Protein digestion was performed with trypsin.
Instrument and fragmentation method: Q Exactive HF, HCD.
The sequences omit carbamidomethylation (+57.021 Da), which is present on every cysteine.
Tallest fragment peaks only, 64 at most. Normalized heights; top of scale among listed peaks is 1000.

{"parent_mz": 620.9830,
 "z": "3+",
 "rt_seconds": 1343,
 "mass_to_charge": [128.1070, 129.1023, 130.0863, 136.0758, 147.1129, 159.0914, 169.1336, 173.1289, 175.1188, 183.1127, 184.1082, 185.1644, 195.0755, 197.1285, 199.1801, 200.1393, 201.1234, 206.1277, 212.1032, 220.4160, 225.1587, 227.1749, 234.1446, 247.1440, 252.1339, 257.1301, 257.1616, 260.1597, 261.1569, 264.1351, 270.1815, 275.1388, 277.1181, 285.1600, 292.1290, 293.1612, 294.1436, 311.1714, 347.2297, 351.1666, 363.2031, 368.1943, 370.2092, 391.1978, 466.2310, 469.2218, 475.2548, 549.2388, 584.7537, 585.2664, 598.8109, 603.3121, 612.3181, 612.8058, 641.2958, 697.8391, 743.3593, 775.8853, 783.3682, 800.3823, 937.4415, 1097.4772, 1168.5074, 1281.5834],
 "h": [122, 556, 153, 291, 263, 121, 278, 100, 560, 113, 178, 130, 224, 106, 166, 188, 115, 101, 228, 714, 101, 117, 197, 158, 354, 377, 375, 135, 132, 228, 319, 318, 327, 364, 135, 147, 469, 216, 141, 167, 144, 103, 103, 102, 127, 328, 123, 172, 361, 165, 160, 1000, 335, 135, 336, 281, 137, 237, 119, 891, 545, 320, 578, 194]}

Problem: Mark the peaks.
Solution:
| m/z | ion |
|---|---|
| 175.1188 | y1 |
| 206.1277 | y3 2+ |
| 612.3181 | y5 |
| 743.3593 | y6 |
| 800.3823 | y7 |
| 937.4415 | y8 |
| 469.2218 | y8 2+ |
| 1097.4772 | y9 |
| 549.2388 | y9 2+ |
| 1168.5074 | y10 |
| 584.7537 | y10 2+ |
| 1281.5834 | y11 |
| 641.2958 | y11 2+ |
| 697.8391 | y12 2+ |
| 775.8853 | y14 2+ |
| 212.1032 | b2 |
| 311.1714 | b3 |
| 368.1943 | b4 |
| 257.1616 | y2-NH3 |
| 783.3682 | y7-NH3 |
| 195.0755 | b2-NH3 |
| 293.1612 | b3-H2O |
| 294.1436 | b3-NH3 |
| 351.1666 | b4-NH3 |
| 184.1082 | a2 |
| 169.1336 | int(PV-CO) |
| 197.1285 | int(PV) |
| 199.1801 | int(II-CO) |
| 227.1749 | int(II) |
| 270.1815 | int(GVI) |

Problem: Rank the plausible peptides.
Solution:
- NPVGVIIACHGMNSHVR (0.99)

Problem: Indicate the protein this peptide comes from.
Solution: Prodrug activation and resistance esterase (PF3D7_0709700, Q8IBZ2), residues 48 to 64.

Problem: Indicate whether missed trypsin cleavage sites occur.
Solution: No missed sites.

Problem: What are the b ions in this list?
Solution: b2, b3 and b4.